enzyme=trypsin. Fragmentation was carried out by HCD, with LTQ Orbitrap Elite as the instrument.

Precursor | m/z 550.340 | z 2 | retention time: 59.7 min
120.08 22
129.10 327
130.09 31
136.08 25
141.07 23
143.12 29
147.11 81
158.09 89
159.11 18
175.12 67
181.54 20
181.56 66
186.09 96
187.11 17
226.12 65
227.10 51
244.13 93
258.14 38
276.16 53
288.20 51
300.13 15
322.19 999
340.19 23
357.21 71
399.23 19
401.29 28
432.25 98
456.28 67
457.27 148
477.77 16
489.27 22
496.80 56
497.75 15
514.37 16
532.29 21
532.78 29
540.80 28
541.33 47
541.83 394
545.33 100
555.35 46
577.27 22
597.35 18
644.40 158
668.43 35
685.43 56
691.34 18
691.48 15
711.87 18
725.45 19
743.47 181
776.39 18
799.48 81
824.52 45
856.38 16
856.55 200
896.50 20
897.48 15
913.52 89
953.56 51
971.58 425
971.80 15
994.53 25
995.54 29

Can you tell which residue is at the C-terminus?
Residue: lysine (K).

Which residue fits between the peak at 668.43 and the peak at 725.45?
The spacing comes out at 57.02. That corresponds to glycine (G), residue mass 57.02.

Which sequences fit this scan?
KDIVVLGVEK (secure)

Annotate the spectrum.
147.11	y1
276.16	y2
432.25	y4
545.33	y5
644.40	y6
743.47	y7
856.55	y8
971.58	y9
244.13	b2
357.21	b3
456.28	b4
555.35	b5
668.43	b6
725.45	b7
824.52	b8
953.56	b9
129.10	y1-H2O
130.09	y1-NH3
258.14	y2-H2O
226.12	b2-H2O
227.10	b2-NH3
340.19	b3-NH3
541.83	parent-NH3++
399.23	int LGVE

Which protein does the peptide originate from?
Proteasome subunit alpha type-7 (Psma7, Q9Z2U0), residues 38 to 47.

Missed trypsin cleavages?
1, on the C-terminal side of K1.